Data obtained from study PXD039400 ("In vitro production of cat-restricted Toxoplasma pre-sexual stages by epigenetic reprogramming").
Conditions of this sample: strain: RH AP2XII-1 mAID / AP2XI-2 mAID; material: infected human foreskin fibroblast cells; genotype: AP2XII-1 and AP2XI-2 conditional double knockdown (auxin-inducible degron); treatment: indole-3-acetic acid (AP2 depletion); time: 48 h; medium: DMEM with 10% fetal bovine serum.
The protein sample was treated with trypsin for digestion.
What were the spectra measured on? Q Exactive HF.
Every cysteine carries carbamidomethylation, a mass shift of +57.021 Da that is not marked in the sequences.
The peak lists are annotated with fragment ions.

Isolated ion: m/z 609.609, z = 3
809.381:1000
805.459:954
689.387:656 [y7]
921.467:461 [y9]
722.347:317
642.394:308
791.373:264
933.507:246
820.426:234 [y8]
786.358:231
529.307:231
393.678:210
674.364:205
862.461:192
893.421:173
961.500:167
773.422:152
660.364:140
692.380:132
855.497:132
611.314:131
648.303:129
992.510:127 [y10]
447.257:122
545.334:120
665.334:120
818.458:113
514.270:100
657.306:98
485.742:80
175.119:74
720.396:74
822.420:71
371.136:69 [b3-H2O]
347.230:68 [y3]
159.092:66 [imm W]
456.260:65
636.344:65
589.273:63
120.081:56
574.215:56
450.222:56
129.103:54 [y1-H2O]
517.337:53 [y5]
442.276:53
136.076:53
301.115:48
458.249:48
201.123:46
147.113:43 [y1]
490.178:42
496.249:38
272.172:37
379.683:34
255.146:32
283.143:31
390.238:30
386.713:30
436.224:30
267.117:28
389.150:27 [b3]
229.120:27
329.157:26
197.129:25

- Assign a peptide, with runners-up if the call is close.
  DSWCSAQATMGDAVSIK
Confidence: near certain
Other possibilities: none in contention
Probable second peptide in the scan: DANLYISGLPR/2 at m/z 609.83, with 175.119 [y1]; 272.172 [y2]; 301.115 [b3]; 442.276 [y4]; 642.394 [y6]; 805.459 [y7]